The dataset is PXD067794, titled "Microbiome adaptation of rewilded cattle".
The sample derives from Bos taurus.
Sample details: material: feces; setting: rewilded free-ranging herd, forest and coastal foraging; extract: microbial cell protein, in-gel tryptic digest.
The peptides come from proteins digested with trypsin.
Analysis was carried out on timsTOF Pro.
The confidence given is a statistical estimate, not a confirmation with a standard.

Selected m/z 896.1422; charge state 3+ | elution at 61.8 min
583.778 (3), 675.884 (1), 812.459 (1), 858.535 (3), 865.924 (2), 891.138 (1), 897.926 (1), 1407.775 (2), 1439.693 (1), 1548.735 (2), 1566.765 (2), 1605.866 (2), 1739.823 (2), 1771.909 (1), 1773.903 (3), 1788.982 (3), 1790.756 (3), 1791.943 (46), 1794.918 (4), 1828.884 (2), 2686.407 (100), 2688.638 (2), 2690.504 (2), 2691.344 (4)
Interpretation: LGGRPTYEEYLGTEYVTAIANLKK
Posterior probability: 60%
Fragment matches:
583.778 3 b10^2
675.884 1 y12^2
812.459 1 unassigned
858.535 3 y8
865.924 2 unassigned
891.138 1 unassigned
897.926 1 unassigned
1407.775 2 y13
1439.693 1 unassigned
1548.735 2 b14-H2O
1566.765 2 b14
1605.866 2 unassigned
1739.823 2 unassigned
1771.909 1 unassigned
1773.903 3 unassigned
1788.982 3 unassigned
1790.756 3 unassigned
1791.943 46 unassigned
1794.918 4 unassigned
1828.884 2 b16
2686.407 100 precursor
2688.638 2 unassigned
2690.504 2 unassigned
2691.344 4 unassigned